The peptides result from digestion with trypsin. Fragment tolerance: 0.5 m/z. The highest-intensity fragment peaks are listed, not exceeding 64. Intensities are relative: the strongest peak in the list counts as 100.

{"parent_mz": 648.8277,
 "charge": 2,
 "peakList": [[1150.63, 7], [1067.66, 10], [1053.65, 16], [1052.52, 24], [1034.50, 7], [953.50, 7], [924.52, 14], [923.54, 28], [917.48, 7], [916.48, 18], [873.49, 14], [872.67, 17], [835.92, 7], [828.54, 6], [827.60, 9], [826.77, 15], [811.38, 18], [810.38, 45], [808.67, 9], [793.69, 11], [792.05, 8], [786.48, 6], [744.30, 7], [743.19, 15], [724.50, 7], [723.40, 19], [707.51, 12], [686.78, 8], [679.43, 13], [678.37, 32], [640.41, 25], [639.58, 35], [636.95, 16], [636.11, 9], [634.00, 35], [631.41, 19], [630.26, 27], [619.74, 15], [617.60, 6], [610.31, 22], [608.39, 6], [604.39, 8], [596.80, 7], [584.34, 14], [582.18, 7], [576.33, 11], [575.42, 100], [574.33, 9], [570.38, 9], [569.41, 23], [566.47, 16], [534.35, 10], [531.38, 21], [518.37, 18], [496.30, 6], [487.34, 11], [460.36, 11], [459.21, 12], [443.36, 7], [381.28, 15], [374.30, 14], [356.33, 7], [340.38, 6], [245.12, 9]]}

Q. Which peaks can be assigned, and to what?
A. y3 +FSK 381.28, y4 +D 496.30, y5 +N 610.31, y6 +L 723.40, y7 +S 810.38, y8 +L 923.54, y9 +E 1052.52, y10++ +P 575.42, b2 +FP 245.12, b3 +E 374.30, b4 +L 487.34, b5 +S 574.33, b8 +LND 916.48, b10 +FS 1150.63, y9-H2O 1034.50, b3-H2O 356.33, a4 459.21, prec-H2O++ 639.58, y6 M+1 724.50, y7 M+1 811.38, b8 M+1 917.48, y8 M+1 924.52, y9 M+1 1053.65

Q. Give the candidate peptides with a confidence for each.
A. FPELSLNDFSK - 99%

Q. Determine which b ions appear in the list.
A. b2, b3, b4, b5, b8 and b10.

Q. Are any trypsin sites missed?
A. Zero.

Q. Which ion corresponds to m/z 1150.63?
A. m/z 1150.63 is due to b10, that is, the first 10 residues (FPELSLNDFS), charge 1+.

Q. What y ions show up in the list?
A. y3, y4, y5, y6, y7, y8, y9 and y10.